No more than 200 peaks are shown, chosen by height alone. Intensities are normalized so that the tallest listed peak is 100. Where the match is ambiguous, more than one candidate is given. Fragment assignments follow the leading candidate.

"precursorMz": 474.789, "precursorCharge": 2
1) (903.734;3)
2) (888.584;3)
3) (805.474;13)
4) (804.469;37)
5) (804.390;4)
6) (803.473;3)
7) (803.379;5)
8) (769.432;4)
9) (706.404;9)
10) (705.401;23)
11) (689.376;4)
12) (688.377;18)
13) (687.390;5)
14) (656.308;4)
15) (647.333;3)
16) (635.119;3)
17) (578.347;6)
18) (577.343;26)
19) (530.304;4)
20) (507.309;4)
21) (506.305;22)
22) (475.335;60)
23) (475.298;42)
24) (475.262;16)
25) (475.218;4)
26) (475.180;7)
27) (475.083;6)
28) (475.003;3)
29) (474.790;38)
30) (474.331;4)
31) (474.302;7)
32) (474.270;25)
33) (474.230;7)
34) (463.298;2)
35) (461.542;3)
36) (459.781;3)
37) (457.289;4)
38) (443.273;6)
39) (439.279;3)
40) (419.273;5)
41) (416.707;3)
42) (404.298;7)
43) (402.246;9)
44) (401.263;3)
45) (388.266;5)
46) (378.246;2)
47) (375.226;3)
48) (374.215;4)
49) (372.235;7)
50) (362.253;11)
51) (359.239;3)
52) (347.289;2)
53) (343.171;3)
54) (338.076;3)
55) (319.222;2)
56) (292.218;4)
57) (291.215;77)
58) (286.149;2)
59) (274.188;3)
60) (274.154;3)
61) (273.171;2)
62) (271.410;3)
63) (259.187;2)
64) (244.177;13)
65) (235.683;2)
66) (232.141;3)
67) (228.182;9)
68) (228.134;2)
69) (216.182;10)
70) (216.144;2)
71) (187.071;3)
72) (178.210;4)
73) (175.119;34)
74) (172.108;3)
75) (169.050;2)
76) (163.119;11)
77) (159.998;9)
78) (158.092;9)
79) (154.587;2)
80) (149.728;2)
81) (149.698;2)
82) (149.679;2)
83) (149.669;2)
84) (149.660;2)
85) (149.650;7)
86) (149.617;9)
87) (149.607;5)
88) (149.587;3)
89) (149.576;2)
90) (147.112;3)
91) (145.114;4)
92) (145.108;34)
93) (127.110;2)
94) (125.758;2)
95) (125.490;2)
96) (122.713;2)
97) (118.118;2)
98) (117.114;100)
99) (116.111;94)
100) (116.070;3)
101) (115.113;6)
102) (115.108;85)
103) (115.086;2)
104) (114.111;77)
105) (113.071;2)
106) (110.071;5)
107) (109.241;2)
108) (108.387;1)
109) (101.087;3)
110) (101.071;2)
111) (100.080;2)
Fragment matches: 291.215 (y1) | 419.273 (y2) | 506.305 (y3) | 577.343 (y4) | 372.235 (b3) | 443.273 (b4) | 530.304 (b5) | 274.188 (y1-17) | 401.263 (y2-18) | 402.246 (y2-17) | 474.790 (p^2+) | 101.071 (Q immonium) | 145.108 (intact tag) | 114.111 (reporter) | 115.108 (reporter) | 115.113 (reporter) | 116.111 (reporter) | 117.114 (reporter) | 118.118 (reporter isotope) | 292.218 (y1 isotope) | 507.309 (y3 isotope) | 578.347 (y4 isotope)
Match: (itraq4)-GLGASQK(itraq4) (confidence 0.80)
Precursor neutral mass: 947.563 Da

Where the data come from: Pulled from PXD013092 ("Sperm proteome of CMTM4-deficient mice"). Sample species: Mus musculus. The sample: material: sperm; itraq mix: Cmtm4 knockout and wild type. Protease for the digest: trypsin. The data come from Q Exactive.